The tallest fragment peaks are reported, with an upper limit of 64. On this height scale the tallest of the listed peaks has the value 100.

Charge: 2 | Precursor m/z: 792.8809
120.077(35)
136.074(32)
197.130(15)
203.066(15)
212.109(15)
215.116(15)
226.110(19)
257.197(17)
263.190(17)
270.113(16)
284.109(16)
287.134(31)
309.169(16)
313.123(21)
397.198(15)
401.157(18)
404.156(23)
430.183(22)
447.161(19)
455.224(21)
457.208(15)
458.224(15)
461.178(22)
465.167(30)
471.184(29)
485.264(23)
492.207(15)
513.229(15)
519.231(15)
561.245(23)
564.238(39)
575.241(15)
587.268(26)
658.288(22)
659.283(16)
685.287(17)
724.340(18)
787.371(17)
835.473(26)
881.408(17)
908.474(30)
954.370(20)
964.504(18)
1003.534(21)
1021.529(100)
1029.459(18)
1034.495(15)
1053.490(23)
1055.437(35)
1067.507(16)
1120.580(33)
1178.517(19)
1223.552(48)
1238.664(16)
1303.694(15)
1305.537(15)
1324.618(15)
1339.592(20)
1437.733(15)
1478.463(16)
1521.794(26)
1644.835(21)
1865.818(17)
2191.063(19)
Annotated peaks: 1021.529 [y9], 1223.552 [b11], 564.238 [b5], 1120.580 [y10], 465.167 [b4], 835.473 [y7], 1003.534 [y9-H2O], 964.504 [y8], 1324.618 [b12]
Proposed peptides:
1. FDSDVGEFRAVTEL (90%)
PTMs: none | Chemical formula: C70H105N17O25 | Error: +0.3 ppm | Matched intensity: 23% | Cleavages seen: 6 of 13 | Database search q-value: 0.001 | Measured neutral mass: 1583.747 Da | Stretches of unproven order: F1-D4, F8-V11, E13-L14

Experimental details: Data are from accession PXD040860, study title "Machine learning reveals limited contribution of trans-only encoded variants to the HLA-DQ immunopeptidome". Sample organism: Homo sapiens. Experimental condition: run type: fraction series; strain: IHW09031; material: HLA-homozygous B lymphoblastoid cells; medium: RPMI with 15% fetal bovine serum and sodium pyruvate; extract: HLA-DQ-bound peptides (SPVL3 antibody affinity eluate); fraction: RP-HPLC fraction 23. The workflow contained no protease digestion step. MS/MS acquired on TripleTOF 5600.